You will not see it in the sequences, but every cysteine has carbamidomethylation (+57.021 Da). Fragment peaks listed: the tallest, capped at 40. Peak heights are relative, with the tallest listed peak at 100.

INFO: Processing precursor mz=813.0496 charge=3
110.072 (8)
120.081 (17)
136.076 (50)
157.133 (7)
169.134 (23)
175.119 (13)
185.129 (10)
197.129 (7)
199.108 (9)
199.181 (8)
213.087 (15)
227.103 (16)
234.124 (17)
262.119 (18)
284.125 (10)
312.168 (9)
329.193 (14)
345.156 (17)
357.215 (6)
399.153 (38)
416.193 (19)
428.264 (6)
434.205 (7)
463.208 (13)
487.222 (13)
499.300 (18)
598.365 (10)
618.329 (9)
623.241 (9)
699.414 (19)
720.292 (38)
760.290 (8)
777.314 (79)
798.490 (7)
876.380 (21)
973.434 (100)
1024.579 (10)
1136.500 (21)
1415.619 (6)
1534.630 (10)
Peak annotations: y_1 +R at 175.119 | y_4 +GAC at 463.208 | y_5 +C at 623.241 | y_6 +P at 720.292 | y_7 +G at 777.314 | y_8 +V at 876.380 | y_9 +P at 973.434 | y_9 2+ at 487.222 | y_10 +Y at 1136.500 | y_14 at 1534.630 | b_2 +NF at 262.119 | b_4 +TA at 434.205 | b_6 +IA at 618.329 | y_7-NH3 at 760.290 | b_3-H2O at 345.156 | b_4-H2O at 416.193 | a_2 at 234.124 | int(AI-CO) at 157.133 | int(PV-CO) at 169.134 | int(AI) at 185.129 | int(PV) at 197.129 | int(TP) at 199.108 | int(PD) at 213.087 | int(PDA) at 284.125 | int(TAIA) at 357.215 | int(PDAD) at 399.153 | immonium F at 120.081 | immonium Y at 136.076
Assignment: NFTAIAIATPDADYPVGPCGACR
How sure: almost certain
Lower-ranked matches: none in contention
Mods: only the fixed ones
Calculated mass: 2436.1202 Da
Mass error: +2.8 ppm
Backbone bonds with an ion: 12 of 22
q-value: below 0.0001
Protein: Cytidine deaminase (HMPREF9195_00169, A0AA87NP36)
Location: 73-95
Order taken from the database: N1-F2, T3-A4, I5-A6, I7-T9, P10-D13, G20-C22
Probable co-eluting peptide: ILPFHVDEYGDEPEVTVAVPGR (3+), giving y_3 at 329.193 | y_4 at 428.264 | y_5 at 499.300 | y_6 at 598.365 | y_7 at 699.414 | y_8 at 798.490 | y_10 at 1024.579

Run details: Sample details: material: cell pellet. Proteins were cut into peptides with trypsin. MS/MS acquired on Q Exactive.